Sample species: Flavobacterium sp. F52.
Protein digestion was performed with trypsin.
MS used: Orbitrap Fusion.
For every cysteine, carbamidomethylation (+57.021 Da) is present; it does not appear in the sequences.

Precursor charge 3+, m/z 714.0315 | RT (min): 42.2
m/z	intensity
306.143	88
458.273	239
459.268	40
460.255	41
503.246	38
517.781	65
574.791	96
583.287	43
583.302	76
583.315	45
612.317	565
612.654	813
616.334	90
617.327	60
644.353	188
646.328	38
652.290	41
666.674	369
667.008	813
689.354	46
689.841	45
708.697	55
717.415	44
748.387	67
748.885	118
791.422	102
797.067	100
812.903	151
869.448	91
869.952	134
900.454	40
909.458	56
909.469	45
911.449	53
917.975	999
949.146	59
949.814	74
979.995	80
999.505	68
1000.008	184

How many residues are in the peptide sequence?
The peptide has 18 residues.

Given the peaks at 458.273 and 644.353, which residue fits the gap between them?
A difference of 186.080 is observed; it matches tryptophan (W), residue mass 186.079.

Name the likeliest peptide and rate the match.
AAYPLEYIADNKFWPSVR (99%)

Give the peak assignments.
| m/z | ion |
|---|---|
| 458.273 | y(4) |
| 644.353 | y(5) |
| 791.422 | y(6) |
| 460.255 | y(7)++ |
| 574.791 | y(9)++ |
| 748.387 | y(12)++ |
| 812.903 | y(13)++ |
| 869.448 | y(14)++ |
| 917.975 | y(15)++ |
| 612.317 | y(15)+++ |
| 999.505 | y(16)++ |
| 666.674 | y(16)+++ |
| 306.143 | b(3) |
| 748.885 | b(13)++ |
| 909.469 | y(15)-NH3++ |
| 503.246 | int. YPLE |
| 616.334 | int. PLEYI |
| 612.654 | y(15)+++ 13C |
| 667.008 | y(16)+++ 13C |
| 869.952 | y(14)++ 13C |